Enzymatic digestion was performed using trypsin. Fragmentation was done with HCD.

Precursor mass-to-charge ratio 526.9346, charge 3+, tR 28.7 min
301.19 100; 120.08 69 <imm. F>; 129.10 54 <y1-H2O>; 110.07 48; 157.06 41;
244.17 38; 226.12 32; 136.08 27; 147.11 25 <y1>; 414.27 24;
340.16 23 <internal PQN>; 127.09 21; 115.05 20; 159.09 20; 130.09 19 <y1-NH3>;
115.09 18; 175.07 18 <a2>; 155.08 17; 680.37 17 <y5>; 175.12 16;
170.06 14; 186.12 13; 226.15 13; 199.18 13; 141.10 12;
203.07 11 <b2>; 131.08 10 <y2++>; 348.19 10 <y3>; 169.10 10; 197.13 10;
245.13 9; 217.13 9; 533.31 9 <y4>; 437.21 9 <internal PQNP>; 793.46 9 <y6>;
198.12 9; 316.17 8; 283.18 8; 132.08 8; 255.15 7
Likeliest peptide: SDPQNPFIFK[Carbamidomethyl]SNK - fairly confident
Modified residues: carbamidomethylation on K10
Calculated monoisotopic mass: 1577.7838 Da
Mass error: -1.2 ppm
Backbone bonds with an ion: 7 of 12
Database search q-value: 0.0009
Order not fixed by the main ion series: S1-D2, P3-F7